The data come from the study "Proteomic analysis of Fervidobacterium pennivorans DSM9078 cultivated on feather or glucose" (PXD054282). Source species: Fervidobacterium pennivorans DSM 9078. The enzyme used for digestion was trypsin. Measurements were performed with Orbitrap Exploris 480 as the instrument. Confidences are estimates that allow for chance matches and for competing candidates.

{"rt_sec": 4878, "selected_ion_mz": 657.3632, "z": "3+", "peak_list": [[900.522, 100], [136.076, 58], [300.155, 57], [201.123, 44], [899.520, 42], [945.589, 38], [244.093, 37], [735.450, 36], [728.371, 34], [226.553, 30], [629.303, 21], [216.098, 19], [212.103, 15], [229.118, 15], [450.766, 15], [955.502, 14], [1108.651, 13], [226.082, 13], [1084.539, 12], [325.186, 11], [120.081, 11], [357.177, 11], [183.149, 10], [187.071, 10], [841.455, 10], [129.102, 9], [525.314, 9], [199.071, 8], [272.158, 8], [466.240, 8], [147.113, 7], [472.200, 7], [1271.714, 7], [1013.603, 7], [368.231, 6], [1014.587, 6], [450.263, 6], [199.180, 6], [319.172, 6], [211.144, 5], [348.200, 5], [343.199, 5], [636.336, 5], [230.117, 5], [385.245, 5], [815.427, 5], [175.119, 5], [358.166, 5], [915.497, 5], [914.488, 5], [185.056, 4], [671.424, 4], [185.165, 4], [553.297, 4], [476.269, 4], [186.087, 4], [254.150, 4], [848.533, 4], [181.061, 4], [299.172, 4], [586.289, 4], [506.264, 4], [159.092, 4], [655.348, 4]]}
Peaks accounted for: 129.102 (y1-H2O); 136.076 (immonium Y); 147.113 (y1); 216.098 (a2); 226.082 (b2-H2O); 244.093 (b2); 254.150 (IGT-H2O internal); 272.158 (IGT internal); 300.155 (EIG internal); 343.199 (IGTA internal); 348.200 (PLH internal); 357.177 (b3); 368.231 (y6²⁺); 525.314 (y4); 671.424 (PLPLHL internal); 735.450 (y6); 848.533 (y7); 945.589 (y8); 1108.651 (y9); 1271.714 (y10)
Putative peptide: NEIGTALYYPLPLHLQK (prob. 0.99)
Modified residues: none
Formula: C93H144N22O25
Share of listed intensity explained: 40%
Backbone bonds with an ion: 9 of 16
Protein match: PLP-dependent enzyme possibly involved in cell wall biogenesis (Ferpe_0596, H9UB33)
Organism: Fervidobacterium pennivorans
Order not fixed by the main ion series: N1-E2, G4-L7, P12-L13, H14-Q16
Likely interfering peptide: DIENIVYFGSR/2 at m/z 656.83, with 175.119 (y1); 229.118 (b2); 319.172 (y3); 466.240 (y4); 472.200 (b4); 629.303 (y5); 728.371 (y6); 841.455 (y7); 955.502 (y8); 1084.539 (y9)